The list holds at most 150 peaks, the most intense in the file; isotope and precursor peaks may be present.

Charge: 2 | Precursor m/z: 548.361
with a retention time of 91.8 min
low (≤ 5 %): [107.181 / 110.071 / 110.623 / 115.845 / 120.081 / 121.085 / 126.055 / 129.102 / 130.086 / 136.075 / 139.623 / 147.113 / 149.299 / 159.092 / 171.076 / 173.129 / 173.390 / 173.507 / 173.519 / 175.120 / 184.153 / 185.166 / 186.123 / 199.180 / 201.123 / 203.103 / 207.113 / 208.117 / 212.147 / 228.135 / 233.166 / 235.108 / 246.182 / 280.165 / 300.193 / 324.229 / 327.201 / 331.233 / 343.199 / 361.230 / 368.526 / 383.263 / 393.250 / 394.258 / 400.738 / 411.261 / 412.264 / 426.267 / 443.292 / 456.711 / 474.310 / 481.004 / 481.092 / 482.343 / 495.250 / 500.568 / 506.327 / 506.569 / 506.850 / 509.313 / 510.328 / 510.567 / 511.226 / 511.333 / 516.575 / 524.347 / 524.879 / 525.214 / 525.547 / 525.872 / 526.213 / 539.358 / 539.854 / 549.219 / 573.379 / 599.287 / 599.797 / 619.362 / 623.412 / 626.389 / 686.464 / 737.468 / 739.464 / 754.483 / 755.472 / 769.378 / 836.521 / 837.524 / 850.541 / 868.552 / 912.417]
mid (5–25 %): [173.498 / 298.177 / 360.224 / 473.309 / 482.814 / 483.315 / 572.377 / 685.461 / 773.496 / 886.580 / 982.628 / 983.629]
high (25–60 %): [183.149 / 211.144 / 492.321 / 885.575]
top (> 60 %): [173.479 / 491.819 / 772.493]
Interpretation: IPLSLVLNVK
Assignment confidence: almost certain, 99%
Also possible: none found
PTMs: none; Formula: C52H94N12O13; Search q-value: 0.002; Protein's organism: Sus scrofa; Measured neutral mass: 1094.707 Da; Termini: one end was not made by the enzyme; Stretches of unproven order: none
Assigned peaks: 491.819 y9++, 772.493 y7, 492.321 y9++ 13C, 885.575 y8, 183.149 a2, 211.144 b2, 773.496 y7 13C, 982.628 y9, 886.580 y8 13C, 572.377 y5, 685.461 y6, 473.309 y4, 482.814 y9-H2O++, 983.629 y9 13C, 298.177 int PLS, 360.224 y3, 483.315 y9-H2O++ 13C, 411.261 b4, 147.113 y1, 393.250 b4-H2O, 623.412 b6, 201.123 int LS, 324.229 b3, 510.328 int PLSLV, 686.464 y6 13C, 573.379 y5 13C, 184.153 a2 13C, 212.147 b2 13C, 755.472 y7-NH3, 246.182 y2, 129.102 y1-H2O, 474.310 y4 13C, 130.086 y1-NH3, 539.358 precursor-H2O++, 327.201 int VLN, 850.541 b8, 173.129 int LS-CO, 754.483 y7-H2O, 383.263 a4, 280.165 int PLS-H2O, 300.193 int SLV, 228.135 int LN, 412.264 b4 13C, 524.347 b5, 511.333 int PLSLV 13C, 868.552 y8-NH3, 343.199 y3-NH3, 443.292 y8++, 361.230 y3 13C

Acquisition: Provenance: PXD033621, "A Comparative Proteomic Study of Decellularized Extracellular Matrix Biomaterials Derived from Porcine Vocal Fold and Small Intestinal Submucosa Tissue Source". Sample from Sus scrofa. Conditions of this sample: material: vocal fold; treatment: decellularized. Proteins were subjected to digestion with trypsin. Instrument of acquisition: Orbitrap Fusion.